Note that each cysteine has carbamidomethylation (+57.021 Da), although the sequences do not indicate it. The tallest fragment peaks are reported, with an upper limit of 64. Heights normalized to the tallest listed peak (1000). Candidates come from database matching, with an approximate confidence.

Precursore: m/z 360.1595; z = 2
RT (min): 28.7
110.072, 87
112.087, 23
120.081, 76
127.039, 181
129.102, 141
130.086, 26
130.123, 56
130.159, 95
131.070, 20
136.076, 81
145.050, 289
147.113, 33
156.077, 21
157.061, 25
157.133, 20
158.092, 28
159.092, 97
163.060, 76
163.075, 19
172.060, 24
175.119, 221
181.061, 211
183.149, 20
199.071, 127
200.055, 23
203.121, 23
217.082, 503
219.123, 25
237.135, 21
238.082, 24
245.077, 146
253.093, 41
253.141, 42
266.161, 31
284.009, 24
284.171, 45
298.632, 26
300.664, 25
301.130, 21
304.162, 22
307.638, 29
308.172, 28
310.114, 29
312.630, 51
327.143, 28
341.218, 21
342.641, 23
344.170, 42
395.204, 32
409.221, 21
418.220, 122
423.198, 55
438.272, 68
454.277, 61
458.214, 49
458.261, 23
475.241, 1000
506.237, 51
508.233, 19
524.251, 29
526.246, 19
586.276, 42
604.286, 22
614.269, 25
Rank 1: DEGGWR - good, 90%
Share of listed intensity explained: 47%
Backbone bonds with an ion: 4 of 5
Organism: Homo sapiens
Precursor neutral mass: 718.304 Da
Residues whose order the peaks leave open: G4-W5
Peak annotations: 475.241 y4+ | 217.082 a2+ | 175.119 y1+ | 245.077 b2+ | 418.220 y3+ | 159.092 immonium W | 458.214 y4-NH3+ | 586.276 y5-H2O+ | 344.170 y2-NH3+ | 158.092 y1-NH3+ | 112.087 immonium R-NH3 | 604.286 y5+ | 301.130 GGW internal

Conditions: Organism of origin: Homo sapiens. The enzyme used for digestion was trypsin. Ions fragmented via HCD.